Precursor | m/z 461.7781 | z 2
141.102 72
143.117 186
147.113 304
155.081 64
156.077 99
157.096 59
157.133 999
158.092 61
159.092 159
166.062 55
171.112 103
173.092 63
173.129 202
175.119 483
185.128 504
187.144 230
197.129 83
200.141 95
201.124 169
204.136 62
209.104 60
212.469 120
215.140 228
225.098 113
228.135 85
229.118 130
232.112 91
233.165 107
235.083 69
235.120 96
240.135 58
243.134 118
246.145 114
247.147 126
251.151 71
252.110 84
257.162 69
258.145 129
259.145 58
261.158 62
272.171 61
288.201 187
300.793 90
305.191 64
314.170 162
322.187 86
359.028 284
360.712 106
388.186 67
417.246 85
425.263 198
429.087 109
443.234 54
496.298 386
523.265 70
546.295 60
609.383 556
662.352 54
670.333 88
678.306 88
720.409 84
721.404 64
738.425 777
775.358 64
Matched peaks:
175.119 → y1 +R
288.201 → y2 +L
425.263 → y3 +H
496.298 → y4 +A
609.383 → y5 +L
305.191 → y5++
738.425 → y6 +E
185.128 → b2 +AL
314.170 → b3 +E
158.092 → y1-NH3
240.135 → y4-NH3++
720.409 → y6-H2O
721.404 → y6-NH3
360.712 → y6-H2O++
417.246 → y7-H2O++
157.133 → a2
209.104 → int AH
215.140 → int LE-CO
243.134 → int LE
251.151 → int HL
322.187 → int LAH
Best candidate: ALELAHLR
Assignment confidence: very strong
Elemental formula: C41H71N13O11
Calculated mass: 921.5396 Da
Precursor error: +2.2 ppm
Share of listed intensity explained: 54%
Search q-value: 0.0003
Order not fixed by the main ion series: A1-L2

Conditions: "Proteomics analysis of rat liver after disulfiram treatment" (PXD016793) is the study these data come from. The sample was prepared from Rattus norvegicus. Recorded for this sample: strain: Sprague-Dawley; material: liver; treatment: none (standard diet alone); dose: 0 mg/kg body weight; medium: standard diet; time: 12 weeks. Enzymatic digestion was performed using trypsin. Mass spectrometer: Q Exactive. Fragmentation method: HCD.